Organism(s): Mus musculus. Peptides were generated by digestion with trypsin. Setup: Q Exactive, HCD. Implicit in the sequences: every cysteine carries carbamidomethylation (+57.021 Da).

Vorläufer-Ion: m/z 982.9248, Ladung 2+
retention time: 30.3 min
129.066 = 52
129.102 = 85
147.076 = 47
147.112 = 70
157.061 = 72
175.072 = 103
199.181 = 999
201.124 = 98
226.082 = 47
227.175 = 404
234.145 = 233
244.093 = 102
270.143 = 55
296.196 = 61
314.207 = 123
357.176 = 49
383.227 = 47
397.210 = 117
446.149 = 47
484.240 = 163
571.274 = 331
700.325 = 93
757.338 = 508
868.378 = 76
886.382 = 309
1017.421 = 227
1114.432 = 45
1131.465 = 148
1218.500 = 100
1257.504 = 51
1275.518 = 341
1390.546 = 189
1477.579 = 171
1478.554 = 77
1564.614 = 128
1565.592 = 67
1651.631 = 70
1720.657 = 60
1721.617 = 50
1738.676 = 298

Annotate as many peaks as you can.
y1-H2O at 129.102, internal SS-CO at 147.076, y1 at 147.112, internal SS-H2O at 157.061, internal SS at 175.072, a2 at 199.181, internal IS at 201.124, b2 at 227.175, y2 at 234.145, b3-H2O at 296.196, b3 at 314.207, b4-H2O at 383.227, y3 at 397.210, y4 at 484.240, y5 at 571.274, y6 at 700.325, y7 at 757.338, y8-H2O at 868.378, y8 at 886.382, y9 at 1017.421, y10-NH3 at 1114.432, y10 at 1131.465, y11 at 1218.500, y12-H2O at 1257.504, y12 at 1275.518, y13 at 1390.546, y14 at 1477.579, y15 at 1564.614, y16 at 1651.631, y17-H2O at 1720.657, y17 at 1738.676

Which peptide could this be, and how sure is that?
1. IISSSSDGSNMEGESSYSK | 99%

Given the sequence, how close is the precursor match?
+1.7 ppm, based on a calculated m/z of 982.9231.

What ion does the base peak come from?
That's a2 at m/z 199.181, in other words the first 2 residues (II), charge 1+, minus CO.